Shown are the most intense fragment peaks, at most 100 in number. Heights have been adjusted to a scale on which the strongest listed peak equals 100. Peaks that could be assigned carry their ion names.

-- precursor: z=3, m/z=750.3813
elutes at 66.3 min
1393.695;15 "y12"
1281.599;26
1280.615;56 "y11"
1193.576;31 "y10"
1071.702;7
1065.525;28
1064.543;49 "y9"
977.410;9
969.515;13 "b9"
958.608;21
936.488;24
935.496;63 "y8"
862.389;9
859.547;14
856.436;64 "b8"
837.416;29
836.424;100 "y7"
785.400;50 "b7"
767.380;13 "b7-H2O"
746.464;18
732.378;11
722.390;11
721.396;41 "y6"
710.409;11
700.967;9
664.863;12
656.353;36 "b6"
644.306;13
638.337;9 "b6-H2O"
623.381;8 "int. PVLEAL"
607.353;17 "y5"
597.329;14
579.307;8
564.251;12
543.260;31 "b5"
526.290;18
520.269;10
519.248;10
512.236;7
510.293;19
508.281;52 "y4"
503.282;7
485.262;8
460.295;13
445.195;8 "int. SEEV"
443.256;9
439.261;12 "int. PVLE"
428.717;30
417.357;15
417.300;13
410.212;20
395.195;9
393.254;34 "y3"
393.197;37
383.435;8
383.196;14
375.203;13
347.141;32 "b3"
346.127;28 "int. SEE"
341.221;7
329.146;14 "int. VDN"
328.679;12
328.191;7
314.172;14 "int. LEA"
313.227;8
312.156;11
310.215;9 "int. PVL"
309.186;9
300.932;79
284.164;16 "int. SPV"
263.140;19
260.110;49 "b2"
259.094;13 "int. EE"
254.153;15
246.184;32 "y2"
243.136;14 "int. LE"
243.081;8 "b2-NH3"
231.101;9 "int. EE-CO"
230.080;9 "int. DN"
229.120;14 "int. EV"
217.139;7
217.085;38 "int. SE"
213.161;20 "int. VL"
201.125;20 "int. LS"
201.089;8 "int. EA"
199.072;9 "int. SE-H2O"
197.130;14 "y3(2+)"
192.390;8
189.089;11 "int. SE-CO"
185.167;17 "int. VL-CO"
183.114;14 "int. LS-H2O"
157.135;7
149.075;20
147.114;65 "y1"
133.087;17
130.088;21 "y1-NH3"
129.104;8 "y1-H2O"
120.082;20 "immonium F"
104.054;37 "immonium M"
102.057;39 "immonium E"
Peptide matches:
1) MQSPVLEALSEEVDNVDFVK - 99%
Calculated mass: 2248.0933 Da | Precursor error: +12.8 ppm | Bonds covered: 17 of 19 | Precursor neutral mass: 2248.122 Da | Residues whose order the peaks leave open: M1-Q2, P4-V5

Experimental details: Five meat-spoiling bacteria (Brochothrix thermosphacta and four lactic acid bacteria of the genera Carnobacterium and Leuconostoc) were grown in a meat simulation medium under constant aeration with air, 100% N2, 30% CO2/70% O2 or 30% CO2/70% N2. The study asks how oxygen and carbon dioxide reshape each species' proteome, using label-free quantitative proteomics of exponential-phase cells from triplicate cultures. The sample: material: bacterial cells; medium: meat simulation medium; time: exponential growth phase. Digestion of the proteins employed trypsin. Instrument: Q Exactive HF-X (fragmentation by HCD).